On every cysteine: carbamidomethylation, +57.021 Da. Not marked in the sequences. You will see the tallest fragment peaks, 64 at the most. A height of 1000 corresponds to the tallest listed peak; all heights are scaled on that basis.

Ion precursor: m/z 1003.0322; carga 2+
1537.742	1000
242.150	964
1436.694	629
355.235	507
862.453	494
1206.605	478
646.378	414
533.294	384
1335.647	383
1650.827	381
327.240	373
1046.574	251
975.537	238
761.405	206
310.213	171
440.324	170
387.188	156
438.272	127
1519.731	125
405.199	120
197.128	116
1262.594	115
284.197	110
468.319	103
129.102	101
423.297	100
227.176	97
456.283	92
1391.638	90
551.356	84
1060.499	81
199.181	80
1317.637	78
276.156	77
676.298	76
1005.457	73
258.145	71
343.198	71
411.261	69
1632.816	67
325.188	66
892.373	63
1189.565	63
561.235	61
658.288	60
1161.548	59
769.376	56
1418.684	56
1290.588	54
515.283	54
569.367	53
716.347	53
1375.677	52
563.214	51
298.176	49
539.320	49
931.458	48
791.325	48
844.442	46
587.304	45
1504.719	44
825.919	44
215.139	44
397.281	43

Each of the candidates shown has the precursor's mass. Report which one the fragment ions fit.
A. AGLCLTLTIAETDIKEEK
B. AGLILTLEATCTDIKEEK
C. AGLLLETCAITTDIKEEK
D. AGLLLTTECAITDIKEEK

D, AGLLLTTECAITDIKEEK. Count the b and y ions that match: 8 for A, 15 for B, 13 for C and 19 for D.

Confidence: 0.99
Ions assigned:
129.102  y1-18
197.128  int. LT-18
199.181  int. LL-28
215.139  int. LT
227.176  int. LL
242.150  b3
258.145  y2-18
276.156  y2
284.197  int. GLL
327.240  a4
355.235  b4
387.188  y3-18
397.281  int. GLLL
405.199  y3
440.324  a5
468.319  b5
515.283  y4-18
533.294  y4
551.356  b6-18
569.367  b6
646.378  y5
761.405  y6
769.376  y13^2
825.919  y14^2
844.442  y7-18
862.453  y7
975.537  y8
1046.574  y9
1206.605  y10
1317.637  y11-18
1335.647  y11
1418.684  y12-18
1436.694  y12
1519.731  y13-18
1537.742  y13
1632.816  y14-18
1650.827  y14